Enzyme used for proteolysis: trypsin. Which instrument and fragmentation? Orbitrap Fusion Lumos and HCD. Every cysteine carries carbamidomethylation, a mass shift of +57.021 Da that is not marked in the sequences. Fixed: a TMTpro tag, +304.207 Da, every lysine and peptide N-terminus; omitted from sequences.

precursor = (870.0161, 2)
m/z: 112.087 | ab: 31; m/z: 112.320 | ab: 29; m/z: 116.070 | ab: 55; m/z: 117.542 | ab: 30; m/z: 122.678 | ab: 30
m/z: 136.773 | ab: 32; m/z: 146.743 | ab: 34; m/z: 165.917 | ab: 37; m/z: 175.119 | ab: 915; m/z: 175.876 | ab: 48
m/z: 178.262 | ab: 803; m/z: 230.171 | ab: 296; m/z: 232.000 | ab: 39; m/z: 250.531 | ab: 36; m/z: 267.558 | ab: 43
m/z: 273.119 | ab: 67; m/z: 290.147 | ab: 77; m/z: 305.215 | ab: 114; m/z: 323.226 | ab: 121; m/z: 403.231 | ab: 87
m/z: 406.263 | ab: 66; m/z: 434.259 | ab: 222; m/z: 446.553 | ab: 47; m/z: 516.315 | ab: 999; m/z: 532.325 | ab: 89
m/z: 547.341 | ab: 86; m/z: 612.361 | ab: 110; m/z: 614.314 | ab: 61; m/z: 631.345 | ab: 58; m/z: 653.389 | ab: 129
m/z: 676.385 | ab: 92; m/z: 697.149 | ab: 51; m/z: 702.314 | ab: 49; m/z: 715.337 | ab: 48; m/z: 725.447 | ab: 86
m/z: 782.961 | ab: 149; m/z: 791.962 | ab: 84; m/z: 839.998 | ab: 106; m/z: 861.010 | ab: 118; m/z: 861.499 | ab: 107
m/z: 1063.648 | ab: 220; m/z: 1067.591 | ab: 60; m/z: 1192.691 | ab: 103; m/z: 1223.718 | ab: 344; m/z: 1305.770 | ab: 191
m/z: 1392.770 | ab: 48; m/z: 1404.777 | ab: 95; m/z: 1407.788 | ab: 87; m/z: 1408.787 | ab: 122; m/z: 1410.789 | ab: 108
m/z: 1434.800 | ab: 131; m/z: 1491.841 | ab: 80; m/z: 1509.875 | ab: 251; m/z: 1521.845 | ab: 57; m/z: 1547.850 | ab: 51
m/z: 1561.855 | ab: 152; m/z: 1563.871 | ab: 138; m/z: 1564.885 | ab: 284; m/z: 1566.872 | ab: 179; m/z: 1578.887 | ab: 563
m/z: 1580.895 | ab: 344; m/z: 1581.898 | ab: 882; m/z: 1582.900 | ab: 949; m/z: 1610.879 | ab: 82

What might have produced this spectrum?
- ELEKDLIDR, firm, 99%

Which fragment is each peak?
175.119 [y(1)], 290.147 [y(2)], 403.231 [y(3)], 516.315 [y(4)], 631.345 [y(5)], 1063.648 [y(6)], 532.325 [y(6)^2+], 1192.691 [y(7)], 1305.770 [y(8)], 653.389 [y(8)^2+], 434.259 [b(1)], 547.341 [b(2)], 676.385 [b(3)], 1223.718 [b(5)], 612.361 [b(5)^2+], 725.447 [b(7)^2+], 782.961 [b(8)^2+], 273.119 [y(2)-NH3], 614.314 [y(5)-NH3], 406.263 [a(1)], 861.010 [precursor-H2O^2+], 861.499 [precursor-NH3^2+], 112.087 [Imm-R-NH3], 305.215 [intact tag]

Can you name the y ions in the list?
y1, y2, y3, y4, y5, y6, y7 and y8.

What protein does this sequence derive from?
Pyruvate carboxylase, mitochondrial (Pc, Q05920), residues 989 to 997 (other genes whose proteins hold it: 1).